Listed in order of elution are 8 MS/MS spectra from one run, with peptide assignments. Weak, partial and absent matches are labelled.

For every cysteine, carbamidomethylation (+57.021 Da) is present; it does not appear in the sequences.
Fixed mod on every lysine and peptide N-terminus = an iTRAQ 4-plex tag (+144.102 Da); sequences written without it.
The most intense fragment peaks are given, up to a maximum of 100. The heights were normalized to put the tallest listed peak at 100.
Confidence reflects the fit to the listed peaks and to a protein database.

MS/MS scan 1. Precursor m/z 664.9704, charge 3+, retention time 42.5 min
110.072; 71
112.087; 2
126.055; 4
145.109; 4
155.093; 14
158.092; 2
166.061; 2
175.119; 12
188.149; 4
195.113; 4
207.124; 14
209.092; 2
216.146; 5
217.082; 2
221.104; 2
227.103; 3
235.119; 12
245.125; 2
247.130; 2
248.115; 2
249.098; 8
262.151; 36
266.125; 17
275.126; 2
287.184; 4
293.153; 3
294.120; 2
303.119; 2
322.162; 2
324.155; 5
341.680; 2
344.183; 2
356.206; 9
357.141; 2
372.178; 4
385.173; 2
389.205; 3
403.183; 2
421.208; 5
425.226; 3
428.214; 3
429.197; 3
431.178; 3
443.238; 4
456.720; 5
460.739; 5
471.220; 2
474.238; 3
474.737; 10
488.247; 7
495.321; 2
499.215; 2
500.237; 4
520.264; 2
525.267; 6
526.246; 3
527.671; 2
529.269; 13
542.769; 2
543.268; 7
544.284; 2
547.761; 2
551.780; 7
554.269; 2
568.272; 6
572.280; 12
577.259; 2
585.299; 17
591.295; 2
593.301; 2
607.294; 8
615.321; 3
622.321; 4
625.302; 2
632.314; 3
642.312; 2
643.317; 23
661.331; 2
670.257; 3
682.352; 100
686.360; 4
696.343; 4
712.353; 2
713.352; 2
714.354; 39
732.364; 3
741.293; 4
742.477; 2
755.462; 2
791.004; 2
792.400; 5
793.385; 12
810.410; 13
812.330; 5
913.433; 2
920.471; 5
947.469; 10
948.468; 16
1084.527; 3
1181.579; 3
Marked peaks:
  175.119 y1
  262.151 y2
  488.247 y4
  585.299 y5
  293.153 y5++
  682.352 y6
  341.680 y6++
  810.410 y7
  947.469 y8
  474.238 y8++
  1084.527 y9
  542.769 y9++
  1181.579 y10
  591.295 y10++
  216.146 b1
  287.184 b2
  670.257 b5
  741.293 b6
  812.330 b7
  158.092 y1-NH3
  245.125 y2-NH3
  471.220 y4-NH3
  568.272 y5-NH3
  792.400 y7-H2O
  793.385 y7-NH3
  356.206 b3-H3PO4
  443.238 b4-H3PO4
  572.280 b5-H3PO4
  643.317 b6-H3PO4
  714.354 b7-H3PO4
  948.468 b9-H3PO4
  474.737 b9-H3PO4++
  543.268 b10-H3PO4++
  607.294 b11-H3PO4++
  188.149 a1
  632.314 p-H3PO4+++
  195.113 internal PP
  207.124 internal PH-CO
  209.092 internal PE-H2O
  217.082 internal SE
  227.103 internal PE
  235.119 internal PH
  247.130 internal HH-CO
  266.125 internal HQ
  275.126 internal HH
  324.155 internal PPE
  372.178 internal PHH
  403.183 internal HHQ
  421.208 internal PPPE
  500.237 internal PHHQ
  110.072 immonium H
  112.087 immonium R-NH3
  145.109 whole tag
Possible peptides: {"AAS[Phospho]SEAAPHHQPPPESR": "85%", "AASS[Phospho]EAAPHHQPPPESR": "15%"}

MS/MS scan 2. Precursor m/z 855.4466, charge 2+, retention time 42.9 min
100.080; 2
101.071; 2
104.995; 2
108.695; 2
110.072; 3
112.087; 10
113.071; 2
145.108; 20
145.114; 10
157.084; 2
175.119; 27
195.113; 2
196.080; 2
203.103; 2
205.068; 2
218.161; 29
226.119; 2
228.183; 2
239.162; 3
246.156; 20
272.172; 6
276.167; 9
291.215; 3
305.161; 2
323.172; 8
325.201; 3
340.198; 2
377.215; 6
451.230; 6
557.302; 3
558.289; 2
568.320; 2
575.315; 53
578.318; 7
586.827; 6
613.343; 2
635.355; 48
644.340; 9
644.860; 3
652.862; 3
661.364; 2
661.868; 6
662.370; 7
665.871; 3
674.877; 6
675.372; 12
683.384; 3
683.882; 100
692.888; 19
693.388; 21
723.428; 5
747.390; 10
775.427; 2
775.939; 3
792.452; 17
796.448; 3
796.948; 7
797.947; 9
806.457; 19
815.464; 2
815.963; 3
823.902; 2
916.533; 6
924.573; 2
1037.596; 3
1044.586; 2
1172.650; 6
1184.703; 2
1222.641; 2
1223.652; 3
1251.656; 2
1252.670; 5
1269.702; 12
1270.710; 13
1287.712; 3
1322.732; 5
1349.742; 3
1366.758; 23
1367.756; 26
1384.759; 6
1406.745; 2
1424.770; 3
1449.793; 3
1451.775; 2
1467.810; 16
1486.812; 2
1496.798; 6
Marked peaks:
  175.119 y1
  276.167 y2
  377.215 y3
  575.315 y5
  246.156 b1
  568.320 b4
  557.302 y5-H2O
  558.289 y5-NH3
  644.340 y6-H3PO4
  916.533 y7-H3PO4
  1044.586 y8-H3PO4
  1172.650 y9-H3PO4
  586.827 y9-H3PO4++
  1269.702 y10-H3PO4
  635.355 y10-H3PO4++
  1366.758 y11-H3PO4
  683.882 y11-H3PO4++
  325.201 b2-H2O
  1037.596 b7-H3PO4
  218.161 a1
  806.457 p-H3PO4++
  195.113 internal PP
  203.103 internal TT
  226.119 internal PQ
  323.172 internal PPQ
  451.230 internal PPQQ
  723.428 internal PPQQK
  101.071 immonium Q
  112.087 immonium R-NH3
  145.108 whole tag
  1270.710 y10-H3PO4 M+1
  1367.756 y11-H3PO4 M+1
Possible peptides: {"TPPQQKS[Phospho]PTTTR": "99%"}

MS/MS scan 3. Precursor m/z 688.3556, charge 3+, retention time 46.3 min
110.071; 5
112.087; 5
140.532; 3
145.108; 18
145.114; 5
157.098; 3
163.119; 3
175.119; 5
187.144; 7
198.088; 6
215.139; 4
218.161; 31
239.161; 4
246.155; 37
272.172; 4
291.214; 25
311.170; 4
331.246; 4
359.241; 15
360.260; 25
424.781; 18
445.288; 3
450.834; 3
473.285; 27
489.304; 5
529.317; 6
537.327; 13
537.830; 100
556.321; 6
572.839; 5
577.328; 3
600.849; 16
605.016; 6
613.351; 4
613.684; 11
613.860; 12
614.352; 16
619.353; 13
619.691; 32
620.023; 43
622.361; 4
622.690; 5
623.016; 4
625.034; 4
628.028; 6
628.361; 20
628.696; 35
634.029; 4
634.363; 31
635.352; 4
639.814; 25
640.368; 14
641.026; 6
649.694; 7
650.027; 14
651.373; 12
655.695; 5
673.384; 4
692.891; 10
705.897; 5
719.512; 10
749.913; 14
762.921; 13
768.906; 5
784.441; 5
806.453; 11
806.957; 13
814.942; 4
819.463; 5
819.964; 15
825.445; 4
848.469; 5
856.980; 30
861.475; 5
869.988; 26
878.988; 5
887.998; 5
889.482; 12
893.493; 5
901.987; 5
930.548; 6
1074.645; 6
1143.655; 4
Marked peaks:
  291.214 y1
  719.512 y3
  360.260 y3++
  424.781 y4++
  489.304 y5++
  1074.645 y6
  537.830 y6++
  246.155 b1
  359.241 b2
  473.285 b3
  529.317 y6-NH3++
  1143.655 y7-H3PO4
  673.384 y9-H3PO4++
  556.321 b4-CH4SO
  218.161 a1
  331.246 a2
  445.288 a3
  655.695 p-H3PO4+++
  784.441 internal PEEKR
  112.087 immonium R-NH3
  145.108 whole tag
Possible peptides: {"TLNM[Oxidation]TTS[Phospho]PEEKRK": "80%", "TLNM[Oxidation]T[Phospho]TSPEEKRK": "15%", "TLNM[Oxidation]TT[Phospho]SPEEKRK": "5%"}

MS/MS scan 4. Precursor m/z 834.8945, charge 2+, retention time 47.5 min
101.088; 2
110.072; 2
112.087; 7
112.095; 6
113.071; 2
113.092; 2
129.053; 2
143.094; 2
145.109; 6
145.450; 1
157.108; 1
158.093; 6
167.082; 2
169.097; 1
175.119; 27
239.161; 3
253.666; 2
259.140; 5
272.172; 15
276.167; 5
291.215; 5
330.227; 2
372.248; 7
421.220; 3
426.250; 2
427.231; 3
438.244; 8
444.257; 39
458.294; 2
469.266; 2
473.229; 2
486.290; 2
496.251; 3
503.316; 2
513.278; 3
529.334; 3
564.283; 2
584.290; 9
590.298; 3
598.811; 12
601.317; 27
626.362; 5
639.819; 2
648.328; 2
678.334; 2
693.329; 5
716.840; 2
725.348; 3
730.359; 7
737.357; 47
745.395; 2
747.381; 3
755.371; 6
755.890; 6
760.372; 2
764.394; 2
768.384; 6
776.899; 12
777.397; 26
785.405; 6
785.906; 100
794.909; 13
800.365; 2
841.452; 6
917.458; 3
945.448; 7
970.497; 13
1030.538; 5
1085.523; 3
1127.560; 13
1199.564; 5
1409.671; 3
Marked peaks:
  175.119 y1
  276.167 y2
  444.257 y4
  372.248 b2
  486.290 b3
  601.317 b4
  730.359 b5
  945.448 b7
  473.229 b7++
  157.108 y1-H2O
  158.093 y1-NH3
  259.140 y2-NH3
  426.250 y4-H2O
  427.231 y4-NH3
  513.278 y5-H3PO4
  626.362 y6-H3PO4
  841.452 y8-H3PO4
  970.497 y9-H3PO4
  1085.523 y10-H3PO4
  1199.564 y11-H3PO4
  678.334 y12-H3PO4++
  469.266 b3-NH3
  584.290 b4-NH3
  800.365 b6-NH3
  1127.560 b9-H3PO4
  564.283 b9-H3PO4++
  648.328 b11-H3PO4++
  458.294 a3
  917.458 a7
  785.906 p-H3PO4++
  169.097 internal PA
  112.087 immonium R-NH3
  145.109 whole tag
  113.092 immonium R-NH3 M+1
Possible peptides: {"ARNDESQLS[Phospho]PATR": "99%"}

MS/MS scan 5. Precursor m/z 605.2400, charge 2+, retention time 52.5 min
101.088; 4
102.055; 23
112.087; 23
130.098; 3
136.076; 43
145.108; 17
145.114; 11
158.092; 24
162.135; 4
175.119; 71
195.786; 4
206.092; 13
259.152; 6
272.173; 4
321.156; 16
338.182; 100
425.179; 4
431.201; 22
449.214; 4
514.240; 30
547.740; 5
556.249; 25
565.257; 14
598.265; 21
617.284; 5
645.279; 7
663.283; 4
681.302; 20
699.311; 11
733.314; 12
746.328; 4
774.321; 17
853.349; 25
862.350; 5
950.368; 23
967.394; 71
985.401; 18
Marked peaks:
  175.119 y1
  338.182 y2
  598.265 y4
  259.152 b1
  431.201 b3
  158.092 y1-NH3
  321.156 y2-NH3
  449.214 y3-H2O
  681.302 y5-H3PO4
  853.349 y7-H3PO4
  514.240 b4-H3PO4
  645.279 b5-H3PO4
  774.321 b6-H3PO4
  556.249 p-H3PO4++
  102.055 immonium E
  112.087 immonium R-NH3
  136.076 immonium Y
  145.108 whole tag
Possible peptides: {"NGDT[Phospho]MEYR": "99%"}

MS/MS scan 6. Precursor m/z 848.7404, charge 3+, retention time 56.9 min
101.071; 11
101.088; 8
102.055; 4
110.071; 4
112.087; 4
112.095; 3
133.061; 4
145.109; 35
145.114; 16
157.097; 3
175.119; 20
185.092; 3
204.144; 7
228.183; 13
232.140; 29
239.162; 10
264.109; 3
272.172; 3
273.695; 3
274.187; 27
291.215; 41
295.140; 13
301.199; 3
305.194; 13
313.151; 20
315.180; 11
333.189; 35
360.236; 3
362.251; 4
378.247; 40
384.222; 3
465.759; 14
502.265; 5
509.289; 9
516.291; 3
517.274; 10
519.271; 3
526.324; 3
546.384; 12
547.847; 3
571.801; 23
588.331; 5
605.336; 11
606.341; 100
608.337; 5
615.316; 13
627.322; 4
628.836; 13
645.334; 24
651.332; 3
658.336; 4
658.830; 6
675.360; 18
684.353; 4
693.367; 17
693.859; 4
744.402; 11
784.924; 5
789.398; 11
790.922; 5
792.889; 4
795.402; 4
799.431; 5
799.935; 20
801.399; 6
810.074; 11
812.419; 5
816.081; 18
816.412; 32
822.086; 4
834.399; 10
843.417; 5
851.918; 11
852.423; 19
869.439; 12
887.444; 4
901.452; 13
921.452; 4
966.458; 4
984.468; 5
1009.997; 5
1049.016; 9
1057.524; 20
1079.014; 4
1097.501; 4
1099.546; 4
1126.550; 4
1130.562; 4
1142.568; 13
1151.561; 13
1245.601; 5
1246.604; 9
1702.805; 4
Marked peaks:
  291.215 y1
  378.247 y2
  509.289 y3
  606.341 y4
  232.140 b1
  333.189 b2
  517.274 b4
  645.334 b5
  744.402 b6
  789.398 b12++
  274.187 y1-NH3
  360.236 y2-H2O
  588.331 y4-H2O
  675.360 y5-H3PO4
  812.419 y6-H3PO4
  869.439 y7-H3PO4
  984.468 y8-H3PO4
  628.836 y9-H3PO4++
  801.399 y12-H3PO4++
  851.918 y13-H3PO4++
  901.452 y14-H3PO4++
  1057.524 y17-H3PO4++
  1097.501 y17-H2O++
  315.180 b2-H2O
  627.322 b5-H2O
  204.144 a1
  305.194 a2
  816.081 p-H3PO4+++
  157.097 internal PS-CO
  185.092 internal PS
  295.140 internal PSQ-H2O
  313.151 internal PSQ
  101.071 immonium Q
  102.055 immonium E
  110.071 immonium H
  145.109 whole tag
  816.412 p-H3PO4+++ M+1
  852.423 y13-H3PO4++ M+1
Possible peptides: {"STPSQVTSEEKDGHS[Phospho]PMSK": "99%"}

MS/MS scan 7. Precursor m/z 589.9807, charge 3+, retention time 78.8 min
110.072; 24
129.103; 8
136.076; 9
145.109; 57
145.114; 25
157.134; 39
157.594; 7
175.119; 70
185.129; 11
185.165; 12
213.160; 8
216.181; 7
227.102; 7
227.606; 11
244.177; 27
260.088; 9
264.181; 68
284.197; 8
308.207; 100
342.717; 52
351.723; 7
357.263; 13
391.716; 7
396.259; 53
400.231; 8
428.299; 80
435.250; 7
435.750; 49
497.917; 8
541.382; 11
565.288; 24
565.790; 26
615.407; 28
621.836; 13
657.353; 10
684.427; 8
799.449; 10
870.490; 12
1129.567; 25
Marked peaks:
  175.119 y1
  615.407 y4
  308.207 y4++
  244.177 b1
  357.263 b2
  428.299 b3
  541.382 b4
  684.427 y5-H3PO4
  342.717 y5-H3PO4++
  799.449 y6-H3PO4
  400.231 y6-H3PO4++
  870.490 y7-H3PO4
  435.750 y7-H3PO4++
  1129.567 y10-H3PO4
  565.288 y10-H3PO4++
  621.836 y11-H3PO4++
  657.353 y12-H3PO4++
  216.181 a1
  157.134 internal IA-CO
  185.129 internal IA
  260.088 internal SGD
  145.109 whole tag
  565.790 y10-H3PO4++ M+1
Possible peptides: {"VIAISGDADS[Phospho]PAKR": "99%"}

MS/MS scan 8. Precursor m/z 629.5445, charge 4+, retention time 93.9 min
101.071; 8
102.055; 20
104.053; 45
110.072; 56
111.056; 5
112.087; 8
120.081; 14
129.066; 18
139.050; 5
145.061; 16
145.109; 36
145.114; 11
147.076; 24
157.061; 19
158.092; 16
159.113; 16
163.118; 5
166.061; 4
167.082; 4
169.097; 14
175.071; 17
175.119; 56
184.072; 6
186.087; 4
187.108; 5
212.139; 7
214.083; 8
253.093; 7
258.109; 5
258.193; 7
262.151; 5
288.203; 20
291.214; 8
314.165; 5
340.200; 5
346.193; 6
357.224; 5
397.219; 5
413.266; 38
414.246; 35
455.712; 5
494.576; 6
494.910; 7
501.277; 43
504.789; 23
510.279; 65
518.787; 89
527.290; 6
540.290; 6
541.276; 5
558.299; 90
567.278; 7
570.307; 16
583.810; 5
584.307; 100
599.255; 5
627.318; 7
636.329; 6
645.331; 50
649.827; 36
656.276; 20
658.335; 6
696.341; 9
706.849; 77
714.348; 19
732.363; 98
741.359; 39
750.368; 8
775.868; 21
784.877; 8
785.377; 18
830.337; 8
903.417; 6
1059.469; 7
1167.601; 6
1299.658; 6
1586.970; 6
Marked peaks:
  175.119 y1
  288.203 y2
  599.255 y5
  656.276 y6
  830.337 y8
  258.193 b1
  510.279 b3
  518.787 b7++
  346.193 b7+++
  1167.601 b8
  584.307 b8++
  649.827 b9++
  706.849 b10++
  750.368 b11++
  158.092 y1-NH3
  357.224 y3-H3PO4
  414.246 y4-H3PO4
  501.277 y5-H3PO4
  558.299 y6-H3PO4
  645.331 y7-H3PO4
  732.363 y8-H3PO4
  741.359 b11-H2O++
  784.877 b12-H2O++
  145.061 internal SG
  147.076 internal SS-CO
  157.061 internal SS-H2O
  159.113 internal SV-CO
  169.097 internal SV-H2O
  175.071 internal SS
  187.108 internal SV
  253.093 internal HD
  258.109 internal EQ
  527.290 internal LREQ
  101.071 immonium Q
  102.055 immonium E
  104.053 immonium M
  110.072 immonium H
  112.087 immonium R-NH3
  145.109 whole tag
Possible peptides: {"IHDLREQMMNSSVSSGSGS[Phospho]LR": "99%"}

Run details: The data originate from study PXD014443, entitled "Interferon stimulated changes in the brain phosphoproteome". Source organism: Mus musculus. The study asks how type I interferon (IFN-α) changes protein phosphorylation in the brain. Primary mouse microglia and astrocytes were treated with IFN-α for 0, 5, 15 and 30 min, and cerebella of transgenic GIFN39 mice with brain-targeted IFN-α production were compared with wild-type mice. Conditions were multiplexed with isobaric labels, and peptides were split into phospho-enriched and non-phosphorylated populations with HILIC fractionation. Sample details: material: primary astrocytes; extract: singly phosphorylated peptides; fraction: 2. Cleaved with trypsin. Note that the instrument was Q Exactive.